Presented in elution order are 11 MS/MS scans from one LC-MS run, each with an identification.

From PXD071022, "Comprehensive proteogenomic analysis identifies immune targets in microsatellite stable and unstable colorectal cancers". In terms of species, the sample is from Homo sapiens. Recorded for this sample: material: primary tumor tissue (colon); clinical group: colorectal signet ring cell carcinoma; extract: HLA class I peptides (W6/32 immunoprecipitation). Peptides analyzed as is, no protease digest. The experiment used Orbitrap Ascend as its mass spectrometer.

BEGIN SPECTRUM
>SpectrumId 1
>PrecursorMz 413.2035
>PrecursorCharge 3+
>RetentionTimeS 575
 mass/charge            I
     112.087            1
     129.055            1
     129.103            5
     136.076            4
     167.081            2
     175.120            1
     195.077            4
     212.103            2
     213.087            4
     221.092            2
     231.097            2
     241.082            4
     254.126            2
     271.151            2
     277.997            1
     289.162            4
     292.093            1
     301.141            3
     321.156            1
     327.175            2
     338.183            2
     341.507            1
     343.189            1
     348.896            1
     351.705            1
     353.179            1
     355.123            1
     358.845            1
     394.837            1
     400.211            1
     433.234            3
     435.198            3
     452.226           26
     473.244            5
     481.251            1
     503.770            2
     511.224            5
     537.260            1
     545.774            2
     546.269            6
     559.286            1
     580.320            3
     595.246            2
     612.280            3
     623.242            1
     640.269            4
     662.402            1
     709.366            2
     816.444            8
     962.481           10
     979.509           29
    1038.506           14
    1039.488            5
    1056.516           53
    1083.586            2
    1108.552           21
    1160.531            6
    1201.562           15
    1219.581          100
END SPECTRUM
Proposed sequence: EENREKNRY
Confidence: 99%
Competing matches: none
Share of listed intensity explained: 53%
Fragment assignments: 338.18 y2 | 452.23 y3 | 580.32 y4 | 709.37 y5 | 433.23 y6²⁺ | 289.16 y6³⁺ | 979.51 y7 | 327.18 y7³⁺ | 1108.55 y8 | 1056.52 b8 | 321.16 y2-NH3 | 435.20 y3-NH3 | 962.48 y7-NH3 | 481.25 y7-H2O²⁺ | 545.77 y8-H2O²⁺ | 546.27 y8-NH3²⁺ | 241.08 b2-H2O | 355.12 b3-H2O | 511.22 b4-H2O | 640.27 b5-H2O | 1038.51 b8-H2O | 1039.49 b8-NH3 | 231.10 a2 | 271.15 int NR | 112.09 Imm-R-NH3 | 136.08 Imm-Y

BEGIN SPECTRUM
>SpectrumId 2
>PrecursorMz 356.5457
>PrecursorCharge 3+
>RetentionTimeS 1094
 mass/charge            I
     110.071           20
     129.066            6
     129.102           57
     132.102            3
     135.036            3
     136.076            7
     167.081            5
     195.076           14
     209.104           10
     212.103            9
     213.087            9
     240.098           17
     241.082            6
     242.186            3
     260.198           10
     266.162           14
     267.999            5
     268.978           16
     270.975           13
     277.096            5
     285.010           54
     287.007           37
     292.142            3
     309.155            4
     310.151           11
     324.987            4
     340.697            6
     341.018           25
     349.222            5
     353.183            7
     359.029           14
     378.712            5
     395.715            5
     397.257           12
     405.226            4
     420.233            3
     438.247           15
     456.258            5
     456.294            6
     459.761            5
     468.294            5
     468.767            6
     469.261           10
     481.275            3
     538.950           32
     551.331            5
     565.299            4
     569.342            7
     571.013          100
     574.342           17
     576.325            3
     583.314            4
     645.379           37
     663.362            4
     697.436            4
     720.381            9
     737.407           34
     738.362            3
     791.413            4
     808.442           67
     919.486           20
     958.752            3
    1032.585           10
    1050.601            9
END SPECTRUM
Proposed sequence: QEIKTAHKL
Confidence: 99%
Competing matches: none
Share of listed intensity explained: 19%
Fragment assignments: 132.10 y1 | 260.20 y2 | 397.26 y3 | 468.29 y4 | 569.34 y5 | 697.44 y6 | 349.22 y6²⁺ | 468.77 b8²⁺ | 242.19 y2-H2O | 551.33 y5-H2O | 240.10 b2-H2O | 241.08 b2-NH3 | 353.18 b3-H2O | 481.28 b4-H2O | 583.31 b5-NH3 | 791.41 b7-NH3 | 395.72 b7-H2O²⁺ | 459.76 b8-H2O²⁺ | 292.14 int TAH-H2O | 310.15 int TAH | 438.25 int KTAH | 110.07 Imm-H

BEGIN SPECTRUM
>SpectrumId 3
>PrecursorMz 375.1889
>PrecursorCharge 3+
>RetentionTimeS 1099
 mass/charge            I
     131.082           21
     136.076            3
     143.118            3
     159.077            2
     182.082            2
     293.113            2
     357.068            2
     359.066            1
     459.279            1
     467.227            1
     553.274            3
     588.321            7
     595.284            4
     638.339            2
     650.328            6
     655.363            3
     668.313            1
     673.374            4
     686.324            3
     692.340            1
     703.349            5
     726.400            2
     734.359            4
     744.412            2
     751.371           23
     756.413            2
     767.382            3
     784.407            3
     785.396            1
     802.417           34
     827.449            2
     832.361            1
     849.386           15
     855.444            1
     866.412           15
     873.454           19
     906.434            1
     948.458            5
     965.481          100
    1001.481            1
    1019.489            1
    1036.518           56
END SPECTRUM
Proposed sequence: SAVDRQREY
Confidence: 99%
Competing matches: none
Share of listed intensity explained: 63%
Fragment assignments: 182.08 y1 | 467.23 y3 | 595.28 y4 | 866.41 y6 | 965.48 y7 | 1036.52 y8 | 159.08 b2 | 293.11 y2-H2O | 734.36 y5-NH3 | 849.39 y6-NH3 | 948.46 y7-NH3 | 1019.49 y8-NH3 | 131.08 a2 | 136.08 Imm-Y

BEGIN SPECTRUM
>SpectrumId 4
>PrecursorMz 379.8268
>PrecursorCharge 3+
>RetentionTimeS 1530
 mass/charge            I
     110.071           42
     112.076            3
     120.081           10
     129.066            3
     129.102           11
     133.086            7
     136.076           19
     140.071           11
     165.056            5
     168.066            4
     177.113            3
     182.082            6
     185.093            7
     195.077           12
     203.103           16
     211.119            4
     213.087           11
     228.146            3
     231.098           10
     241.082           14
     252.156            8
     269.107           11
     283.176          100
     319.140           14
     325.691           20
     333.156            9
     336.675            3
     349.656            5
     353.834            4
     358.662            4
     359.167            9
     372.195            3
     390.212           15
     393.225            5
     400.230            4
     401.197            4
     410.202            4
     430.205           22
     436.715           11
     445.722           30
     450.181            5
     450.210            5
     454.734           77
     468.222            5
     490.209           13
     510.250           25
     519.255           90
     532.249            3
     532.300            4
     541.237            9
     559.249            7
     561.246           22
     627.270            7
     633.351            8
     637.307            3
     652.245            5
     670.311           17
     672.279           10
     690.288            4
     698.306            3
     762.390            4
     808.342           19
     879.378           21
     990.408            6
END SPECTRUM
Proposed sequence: EEARSDMHY
Confidence: 99%
Competing matches: none
Share of listed intensity explained: 19%
Fragment assignments: 182.08 y1 | 319.14 y2 | 450.18 y3 | 652.25 y5 | 808.34 y6 | 879.38 y7 | 990.41 y8-H2O | 241.08 b2-H2O | 468.22 b4-H2O | 231.10 a2 | 110.07 Imm-H | 136.08 Imm-Y

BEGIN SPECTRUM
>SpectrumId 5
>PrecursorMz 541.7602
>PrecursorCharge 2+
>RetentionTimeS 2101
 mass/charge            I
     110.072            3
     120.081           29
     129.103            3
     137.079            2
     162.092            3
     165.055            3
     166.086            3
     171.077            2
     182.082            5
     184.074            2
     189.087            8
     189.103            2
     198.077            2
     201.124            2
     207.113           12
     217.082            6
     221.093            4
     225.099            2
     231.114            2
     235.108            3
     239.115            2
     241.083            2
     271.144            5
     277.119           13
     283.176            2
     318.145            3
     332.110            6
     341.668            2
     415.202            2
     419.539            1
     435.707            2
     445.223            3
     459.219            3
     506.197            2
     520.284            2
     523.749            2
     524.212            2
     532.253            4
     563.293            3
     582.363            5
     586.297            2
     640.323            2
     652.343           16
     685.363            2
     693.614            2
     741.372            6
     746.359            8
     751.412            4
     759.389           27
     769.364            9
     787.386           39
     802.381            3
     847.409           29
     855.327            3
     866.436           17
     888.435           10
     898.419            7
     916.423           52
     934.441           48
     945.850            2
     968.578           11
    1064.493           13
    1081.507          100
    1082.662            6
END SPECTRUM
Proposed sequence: SEDVSQRVY
Confidence: 90%
Competing matches: none
Share of listed intensity explained: 11%
Fragment assignments: 182.08 y1 | 652.34 y5 | 751.41 y6 | 866.44 y7 | 217.08 b2 | 332.11 b3 | 189.09 a2
Looks chimeric with: FSTARSHEF/2 at m/z 541.26, with 166.09 y1 | 235.11 b2 | 563.29 b5 | 746.36 y6 | 787.39 b7 | 847.41 y7 | 934.44 y8

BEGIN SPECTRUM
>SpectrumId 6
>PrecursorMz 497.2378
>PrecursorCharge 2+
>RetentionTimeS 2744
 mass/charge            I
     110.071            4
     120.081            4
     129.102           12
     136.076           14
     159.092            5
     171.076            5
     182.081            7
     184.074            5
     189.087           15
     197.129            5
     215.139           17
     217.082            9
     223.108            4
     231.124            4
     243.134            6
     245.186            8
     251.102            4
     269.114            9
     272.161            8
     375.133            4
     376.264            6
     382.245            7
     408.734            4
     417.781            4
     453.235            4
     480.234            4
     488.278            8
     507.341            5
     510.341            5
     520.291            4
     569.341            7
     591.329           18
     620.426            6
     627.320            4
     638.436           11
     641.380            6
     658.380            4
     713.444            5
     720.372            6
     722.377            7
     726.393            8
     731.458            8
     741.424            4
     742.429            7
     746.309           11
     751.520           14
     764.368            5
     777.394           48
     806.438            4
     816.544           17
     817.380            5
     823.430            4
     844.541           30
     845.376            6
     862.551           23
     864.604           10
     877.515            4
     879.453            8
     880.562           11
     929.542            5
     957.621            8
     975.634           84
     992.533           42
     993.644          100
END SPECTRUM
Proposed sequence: SEGEATLRM
Confidence: 90%
Competing matches: none
Share of listed intensity explained: 14%
Fragment assignments: 520.29 y4 | 591.33 y5 | 720.37 y6 | 777.39 y7 | 217.08 b2 | 189.09 a2

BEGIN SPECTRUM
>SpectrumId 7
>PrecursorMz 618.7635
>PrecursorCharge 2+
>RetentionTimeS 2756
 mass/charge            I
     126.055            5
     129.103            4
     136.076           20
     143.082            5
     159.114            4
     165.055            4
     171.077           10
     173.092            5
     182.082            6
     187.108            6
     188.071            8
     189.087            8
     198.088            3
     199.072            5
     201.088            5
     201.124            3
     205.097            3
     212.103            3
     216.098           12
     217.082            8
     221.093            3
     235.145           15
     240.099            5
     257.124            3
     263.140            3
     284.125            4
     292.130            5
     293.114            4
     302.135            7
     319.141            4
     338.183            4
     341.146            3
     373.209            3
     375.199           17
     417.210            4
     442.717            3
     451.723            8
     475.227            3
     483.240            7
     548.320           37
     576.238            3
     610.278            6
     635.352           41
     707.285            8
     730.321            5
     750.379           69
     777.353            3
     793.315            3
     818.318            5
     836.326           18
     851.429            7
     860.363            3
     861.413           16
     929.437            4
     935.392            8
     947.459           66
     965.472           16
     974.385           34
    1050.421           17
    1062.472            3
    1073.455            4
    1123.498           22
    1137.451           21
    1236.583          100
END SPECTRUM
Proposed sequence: VSDVEMQEHY
Confidence: 99%
Competing matches: none
Share of listed intensity explained: 17%
Fragment assignments: 182.08 y1 | 319.14 y2 | 576.24 y4 | 707.29 y5 | 836.33 y6 | 935.39 y7 | 1050.42 y8 | 1137.45 y9 | 187.11 b2 | 302.14 b3 | 818.32 y6-H2O | 284.13 b3-H2O | 159.11 a2 | 136.08 Imm-Y

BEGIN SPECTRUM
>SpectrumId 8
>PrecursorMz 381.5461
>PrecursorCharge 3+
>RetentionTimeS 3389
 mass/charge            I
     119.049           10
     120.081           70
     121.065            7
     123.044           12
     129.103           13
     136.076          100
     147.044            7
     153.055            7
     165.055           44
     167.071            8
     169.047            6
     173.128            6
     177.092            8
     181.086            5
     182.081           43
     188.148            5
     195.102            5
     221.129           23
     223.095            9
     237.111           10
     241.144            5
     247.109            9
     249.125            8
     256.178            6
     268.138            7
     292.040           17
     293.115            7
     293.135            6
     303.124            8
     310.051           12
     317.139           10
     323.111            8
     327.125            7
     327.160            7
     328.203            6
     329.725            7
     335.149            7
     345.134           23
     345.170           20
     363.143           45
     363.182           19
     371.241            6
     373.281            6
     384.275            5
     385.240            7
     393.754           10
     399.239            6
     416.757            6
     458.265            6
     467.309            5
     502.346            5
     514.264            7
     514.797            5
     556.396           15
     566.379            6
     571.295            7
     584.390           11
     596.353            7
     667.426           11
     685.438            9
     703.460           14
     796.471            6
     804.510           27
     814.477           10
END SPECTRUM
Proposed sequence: RVKTVTFEY
Confidence: 99%
Competing matches: none
Share of listed intensity explained: 35%
Fragment assignments: 182.08 y1 | 256.18 b2 | 384.28 b3 | 584.39 b5 | 685.44 b6 | 416.76 b7²⁺ | 293.12 y2-H2O | 120.08 b2-NH3²⁺ | 467.31 b4-H2O | 566.38 b5-H2O | 667.43 b6-H2O | 556.40 a5 | 136.08 Imm-Y

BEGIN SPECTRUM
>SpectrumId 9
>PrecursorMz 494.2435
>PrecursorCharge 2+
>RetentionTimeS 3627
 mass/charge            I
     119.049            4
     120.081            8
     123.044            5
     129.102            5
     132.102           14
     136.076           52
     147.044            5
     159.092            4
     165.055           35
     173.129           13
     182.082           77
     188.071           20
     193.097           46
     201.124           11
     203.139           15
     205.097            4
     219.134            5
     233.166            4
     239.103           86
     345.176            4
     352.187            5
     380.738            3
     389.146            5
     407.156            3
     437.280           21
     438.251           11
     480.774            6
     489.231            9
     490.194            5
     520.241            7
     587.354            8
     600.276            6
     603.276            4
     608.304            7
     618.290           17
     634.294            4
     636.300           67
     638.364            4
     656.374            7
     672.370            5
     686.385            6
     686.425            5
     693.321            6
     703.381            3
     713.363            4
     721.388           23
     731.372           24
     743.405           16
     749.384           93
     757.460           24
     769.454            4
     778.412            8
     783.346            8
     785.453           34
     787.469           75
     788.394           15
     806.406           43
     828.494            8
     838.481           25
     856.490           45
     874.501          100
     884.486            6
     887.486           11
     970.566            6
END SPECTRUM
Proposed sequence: KTDGSFIGY
Confidence: 99%
Competing matches: none
Share of listed intensity explained: 45%
Fragment assignments: 182.08 y1 | 239.10 y2 | 352.19 y3 | 345.18 b3 | 489.23 b5 | 636.30 b6 | 749.38 b7 | 806.41 b8 | 618.29 b6-H2O | 731.37 b7-H2O | 788.39 b8-H2O | 608.30 a6 | 721.39 a7 | 778.41 a8 | 407.16 int DGSF | 120.08 Imm-F | 136.08 Imm-Y

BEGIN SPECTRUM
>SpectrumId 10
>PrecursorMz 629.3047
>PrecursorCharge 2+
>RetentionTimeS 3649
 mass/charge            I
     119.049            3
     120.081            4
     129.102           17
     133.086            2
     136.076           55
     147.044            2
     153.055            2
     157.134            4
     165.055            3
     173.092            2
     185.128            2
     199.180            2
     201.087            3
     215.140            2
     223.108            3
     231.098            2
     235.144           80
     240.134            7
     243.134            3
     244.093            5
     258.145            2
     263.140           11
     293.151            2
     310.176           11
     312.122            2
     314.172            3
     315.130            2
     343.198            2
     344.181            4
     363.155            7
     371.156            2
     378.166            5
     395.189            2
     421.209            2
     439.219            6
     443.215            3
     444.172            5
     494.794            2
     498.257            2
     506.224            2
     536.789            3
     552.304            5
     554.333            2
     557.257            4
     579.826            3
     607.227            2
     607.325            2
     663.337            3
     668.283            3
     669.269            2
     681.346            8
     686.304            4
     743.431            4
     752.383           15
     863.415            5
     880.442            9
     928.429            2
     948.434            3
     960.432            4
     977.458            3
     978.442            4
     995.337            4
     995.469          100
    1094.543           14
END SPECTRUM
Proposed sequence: YVDQAELEKY
Confidence: 99%
Competing matches: none
Share of listed intensity explained: 78%
Fragment assignments: 310.18 y2 | 439.22 y3 | 552.30 y4 | 681.35 y5 | 752.38 y6 | 880.44 y7 | 995.47 y8 | 1094.54 y9 | 263.14 b2 | 378.17 b3 | 506.22 b4 | 948.43 b8 | 293.15 y2-NH3 | 421.21 y3-H2O | 663.34 y5-H2O | 863.42 y7-NH3 | 977.46 y8-H2O | 978.44 y8-NH3 | 235.14 a2 | 173.09 int AE-CO | 201.09 int AE | 215.14 int EL-CO | 240.13 int EK-H2O | 243.13 int EL | 244.09 int DQ | 258.15 int EK | 314.17 int AEL | 315.13 int DQA | 443.22 int AELE | 444.17 int DQAE | 136.08 Imm-Y

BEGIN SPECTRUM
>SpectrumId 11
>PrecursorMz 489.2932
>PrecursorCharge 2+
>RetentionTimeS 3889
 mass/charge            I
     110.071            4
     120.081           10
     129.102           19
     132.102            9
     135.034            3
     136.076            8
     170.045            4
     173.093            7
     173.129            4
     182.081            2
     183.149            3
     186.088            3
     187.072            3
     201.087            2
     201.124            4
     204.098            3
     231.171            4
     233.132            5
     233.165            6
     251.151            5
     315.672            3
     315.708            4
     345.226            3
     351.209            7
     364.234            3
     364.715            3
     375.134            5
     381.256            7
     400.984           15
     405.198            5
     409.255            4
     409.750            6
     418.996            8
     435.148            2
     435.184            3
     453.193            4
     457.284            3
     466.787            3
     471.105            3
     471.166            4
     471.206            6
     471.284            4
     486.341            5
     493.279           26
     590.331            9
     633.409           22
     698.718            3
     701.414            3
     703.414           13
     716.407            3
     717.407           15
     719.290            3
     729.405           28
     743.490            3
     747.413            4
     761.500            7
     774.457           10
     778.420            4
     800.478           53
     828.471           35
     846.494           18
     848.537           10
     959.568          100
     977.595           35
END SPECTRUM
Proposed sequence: ESKFRVVI
Confidence: 99%
Competing matches: none
Share of listed intensity explained: 23%
Fragment assignments: 132.10 y1 | 231.17 y2 | 486.34 y4 | 633.41 y5 | 761.50 y6 | 381.26 y6²⁺ | 848.54 y7 | 747.41 b6 | 315.67 b5-H2O²⁺ | 729.41 b6-H2O | 828.47 b7-H2O | 120.08 Imm-F